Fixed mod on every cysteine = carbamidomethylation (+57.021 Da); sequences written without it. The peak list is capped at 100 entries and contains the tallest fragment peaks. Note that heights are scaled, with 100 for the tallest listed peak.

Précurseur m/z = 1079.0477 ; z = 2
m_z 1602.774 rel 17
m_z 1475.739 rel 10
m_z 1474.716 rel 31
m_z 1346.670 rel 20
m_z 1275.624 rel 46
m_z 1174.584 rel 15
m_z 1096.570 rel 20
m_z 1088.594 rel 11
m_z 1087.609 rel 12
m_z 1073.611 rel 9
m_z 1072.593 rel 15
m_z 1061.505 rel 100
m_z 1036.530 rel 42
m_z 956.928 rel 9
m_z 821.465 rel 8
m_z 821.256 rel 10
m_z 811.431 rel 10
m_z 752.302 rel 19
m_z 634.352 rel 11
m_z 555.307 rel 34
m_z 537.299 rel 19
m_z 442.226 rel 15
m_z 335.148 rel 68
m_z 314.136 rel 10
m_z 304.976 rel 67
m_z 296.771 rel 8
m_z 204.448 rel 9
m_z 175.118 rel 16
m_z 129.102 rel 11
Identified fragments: y1 (175.118), y2 (335.148), y6 (752.302), y9 (1061.505), y10 (1174.584), y11 (1275.624), y12 (1346.670), y13 (1474.716), y14 (1602.774), b3 (314.136), b4 (442.226), b5 (555.307), b7 (811.431), b5-H2O (537.299)
Peptide: TPDKLQQATLPIVSNTDCR
Estimated confidence: 99%
Mods: only the fixed ones
Chemical formula: C90H153N27O32S
Monoisotopic mass: 2156.0896 Da
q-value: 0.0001
From protein: Chymotrypsinogen B (P00767)
Taxon: Bos taurus
Observed mass: 2156.081 Da

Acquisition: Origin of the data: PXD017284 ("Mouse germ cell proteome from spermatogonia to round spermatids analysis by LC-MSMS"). The sample was obtained from Mus musculus. Recorded for this sample: material: male germ cells; fraction: fraction 3. The sample was digested using trypsin. Instrument and fragmentation method: Q Exactive HF, HCD.